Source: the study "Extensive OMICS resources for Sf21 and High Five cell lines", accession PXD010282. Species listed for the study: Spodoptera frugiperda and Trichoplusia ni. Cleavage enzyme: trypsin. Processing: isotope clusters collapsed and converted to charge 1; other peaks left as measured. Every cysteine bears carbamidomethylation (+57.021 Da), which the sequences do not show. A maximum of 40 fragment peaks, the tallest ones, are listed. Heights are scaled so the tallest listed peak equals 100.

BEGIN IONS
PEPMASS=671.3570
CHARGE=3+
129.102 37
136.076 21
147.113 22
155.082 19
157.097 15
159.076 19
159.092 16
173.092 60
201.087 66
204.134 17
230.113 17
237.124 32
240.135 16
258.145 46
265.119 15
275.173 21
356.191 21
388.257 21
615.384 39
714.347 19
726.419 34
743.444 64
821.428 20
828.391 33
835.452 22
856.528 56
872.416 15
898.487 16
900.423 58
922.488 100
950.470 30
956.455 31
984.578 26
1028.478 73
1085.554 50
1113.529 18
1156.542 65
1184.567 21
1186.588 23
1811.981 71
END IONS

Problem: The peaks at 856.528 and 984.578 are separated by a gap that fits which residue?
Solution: Observed 128.050, residue mass 128.059, matched to glutamine (Q).

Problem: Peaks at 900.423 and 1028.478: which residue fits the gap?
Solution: The gap comes to 128.055. The residue that fits is glutamine (Q), residue mass 128.059.

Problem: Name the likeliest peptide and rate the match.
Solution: AELDREWQQIQNIIQK 0.99

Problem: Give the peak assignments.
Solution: 1028.478 -> b8, 1811.981 -> y14, 201.087 -> b2, 1156.542 -> b9, 743.444 -> y6, 173.092 -> a2, 900.423 -> b7, 856.528 -> y7, 258.145 -> y2-NH3, 615.384 -> y5, 129.102 -> y1-H2O, 726.419 -> y6-NH3, 984.578 -> y8, 147.113 -> y1, 388.257 -> y3, 356.191 -> int. IQN, 275.173 -> y2, 714.347 -> b6, 159.092 -> immonium W

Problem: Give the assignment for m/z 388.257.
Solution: The ion y3 gives the peak at m/z 388.257; it corresponds to the last 3 residues (IQK), charge 1+.

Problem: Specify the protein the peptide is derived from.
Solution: Protein Red (LOC118274850, A0A9R0EXP3, Spodoptera frugiperda), residues 467 to 482 (shared; other genes: 2).

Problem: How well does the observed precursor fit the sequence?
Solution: Calculated m/z: 671.3568; error: +0.2 ppm.

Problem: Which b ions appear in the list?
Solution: b2, b6, b7, b8 and b9.